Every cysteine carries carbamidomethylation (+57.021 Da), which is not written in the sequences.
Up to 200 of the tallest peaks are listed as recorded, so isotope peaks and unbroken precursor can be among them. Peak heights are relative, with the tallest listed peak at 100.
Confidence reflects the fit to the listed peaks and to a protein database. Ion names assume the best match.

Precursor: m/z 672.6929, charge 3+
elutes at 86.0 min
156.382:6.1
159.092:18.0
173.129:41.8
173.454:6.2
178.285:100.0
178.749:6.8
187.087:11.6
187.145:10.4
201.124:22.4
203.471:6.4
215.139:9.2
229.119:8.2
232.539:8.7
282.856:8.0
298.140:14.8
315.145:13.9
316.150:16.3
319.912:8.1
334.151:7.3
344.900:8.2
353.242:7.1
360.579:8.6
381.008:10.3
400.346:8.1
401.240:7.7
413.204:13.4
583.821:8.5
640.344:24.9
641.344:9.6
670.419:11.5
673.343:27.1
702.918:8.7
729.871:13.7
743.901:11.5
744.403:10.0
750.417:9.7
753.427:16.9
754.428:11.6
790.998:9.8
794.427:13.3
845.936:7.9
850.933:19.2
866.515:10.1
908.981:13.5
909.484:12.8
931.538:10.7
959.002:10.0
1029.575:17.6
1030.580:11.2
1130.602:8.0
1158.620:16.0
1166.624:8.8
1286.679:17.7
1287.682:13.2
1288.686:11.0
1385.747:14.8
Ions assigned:
* 640.344 = y_5
* 753.427 = y_6 +L
* 866.515 = y_7 +L
* 1029.575 = y_8 +Y
* 1158.620 = y_9 +E
* 1286.679 = y_10 +Q
* 1385.747 = y_11 +V
* 743.901 = y_12^2 +T
* 794.427 = y_13^2 +T
* 959.002 = y_16^2 +TDI
* 201.124 = b_2 +VT
* 316.150 = b_3 +D
* 298.140 = b_3-H2O
* 173.129 = a_2
* 641.344 = y_5 M+1
* 744.403 = y_12^2 M+1
* 754.428 = y_6 M+1
* 1030.580 = y_8 M+1
* 1287.682 = y_10 M+1
* 1288.686 = y_10 M+2
Putative IDs:
1. VTDITTVQEYLLHEVQK (0.50)
2. VTDLTTVQEYLLHEVQK (0.50)

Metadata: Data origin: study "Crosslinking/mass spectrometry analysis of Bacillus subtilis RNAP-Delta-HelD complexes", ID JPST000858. Conditions of this sample: organism: Bacillus subtilis; material: purified RNA polymerase complex; genotype: RNAP from helD and rpoE (delta) deletion strain; treatment: HelD added; extract: unfractionated digest (10%). Protease for the digest: trypsin. Instrument used: Orbitrap Fusion Lumos.